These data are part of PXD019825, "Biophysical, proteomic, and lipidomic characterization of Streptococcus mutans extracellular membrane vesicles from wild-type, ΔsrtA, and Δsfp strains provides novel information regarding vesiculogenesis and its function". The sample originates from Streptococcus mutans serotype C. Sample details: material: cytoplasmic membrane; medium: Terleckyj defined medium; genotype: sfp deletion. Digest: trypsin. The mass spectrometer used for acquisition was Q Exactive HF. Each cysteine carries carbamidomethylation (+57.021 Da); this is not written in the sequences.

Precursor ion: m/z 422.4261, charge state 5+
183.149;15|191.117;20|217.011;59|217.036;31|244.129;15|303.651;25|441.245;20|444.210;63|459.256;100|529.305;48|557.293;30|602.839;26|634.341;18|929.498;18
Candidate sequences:
* DKEALEAFFKENVKPNTK, 90%
Formula: C95H150N24O30
Calculated mass: 2107.0950 Da
Mass error: -0.4 ppm
Share of listed intensity explained: 66%
Backbone bonds with an ion: 7 of 17
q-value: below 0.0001
Neutral mass: 2107.094 Da
Order not shown by the fragments: D1-K2, E3-A4, E6-F8, E11-K14, P15-K18
Fragment matches:
183.149;15 none|191.117;20 none|217.011;59 none|217.036;31 none|244.129;15 b2+|303.651;25 none|441.245;20 y4-H2O+|444.210;63 b4+|459.256;100 y4+|529.305;48 y9++|557.293;30 b5+|602.839;26 y10++|634.341;18 none|929.498;18 y8+